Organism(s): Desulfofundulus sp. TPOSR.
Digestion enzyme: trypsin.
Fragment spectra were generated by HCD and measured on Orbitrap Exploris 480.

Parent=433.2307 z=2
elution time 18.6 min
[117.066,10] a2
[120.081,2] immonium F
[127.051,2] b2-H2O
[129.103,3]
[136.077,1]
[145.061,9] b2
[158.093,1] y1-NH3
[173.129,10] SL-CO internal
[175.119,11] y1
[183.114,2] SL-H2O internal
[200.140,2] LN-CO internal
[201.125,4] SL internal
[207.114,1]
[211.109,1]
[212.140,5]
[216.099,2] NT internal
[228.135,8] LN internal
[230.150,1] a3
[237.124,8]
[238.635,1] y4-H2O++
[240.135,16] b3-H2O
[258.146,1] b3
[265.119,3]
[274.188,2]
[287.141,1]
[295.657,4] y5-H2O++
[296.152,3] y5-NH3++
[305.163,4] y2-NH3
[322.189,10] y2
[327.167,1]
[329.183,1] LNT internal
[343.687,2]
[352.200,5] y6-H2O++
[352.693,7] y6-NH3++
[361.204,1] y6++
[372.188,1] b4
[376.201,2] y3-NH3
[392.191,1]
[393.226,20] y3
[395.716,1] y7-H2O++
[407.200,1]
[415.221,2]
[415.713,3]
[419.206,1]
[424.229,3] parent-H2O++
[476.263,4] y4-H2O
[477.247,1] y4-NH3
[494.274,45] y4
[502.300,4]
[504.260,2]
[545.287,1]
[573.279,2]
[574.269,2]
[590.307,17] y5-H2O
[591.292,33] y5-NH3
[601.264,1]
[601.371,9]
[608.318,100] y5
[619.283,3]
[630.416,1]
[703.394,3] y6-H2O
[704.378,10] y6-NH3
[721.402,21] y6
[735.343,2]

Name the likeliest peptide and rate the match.
GSLNTAFR [0.99]

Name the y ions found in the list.
y1, y2, y3, y4, y5 and y6.